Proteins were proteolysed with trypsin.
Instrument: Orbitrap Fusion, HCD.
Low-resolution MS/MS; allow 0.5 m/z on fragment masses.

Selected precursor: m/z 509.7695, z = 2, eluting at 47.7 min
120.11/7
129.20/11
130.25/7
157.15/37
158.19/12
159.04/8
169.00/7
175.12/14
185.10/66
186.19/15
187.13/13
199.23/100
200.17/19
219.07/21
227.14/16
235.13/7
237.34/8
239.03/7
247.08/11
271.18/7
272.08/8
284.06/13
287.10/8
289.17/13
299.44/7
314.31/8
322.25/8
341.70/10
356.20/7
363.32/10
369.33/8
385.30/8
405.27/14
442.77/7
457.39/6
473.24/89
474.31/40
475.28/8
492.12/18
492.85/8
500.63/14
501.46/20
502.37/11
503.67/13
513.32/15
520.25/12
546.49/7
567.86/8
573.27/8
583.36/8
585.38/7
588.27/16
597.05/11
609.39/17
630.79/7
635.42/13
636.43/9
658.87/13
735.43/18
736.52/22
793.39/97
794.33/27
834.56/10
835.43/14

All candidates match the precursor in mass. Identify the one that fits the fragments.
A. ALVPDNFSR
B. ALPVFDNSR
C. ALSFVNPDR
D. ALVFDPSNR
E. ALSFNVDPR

Answer: D
Matching the b and y ions to the spectrum gives 6 for A, 5 for B, 6 for C, 11 for D and 5 for E.

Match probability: 99%
What each peak is:
y4	473.24
b2	185.10
a2	157.15
y6	735.43
y5	588.27
precursor-H2O++	500.63
y1	175.12
y2	289.17
b3	284.06
y7	834.56
y2-NH3	272.08
y4++	237.34
imm. F	120.11
y2-H2O	271.18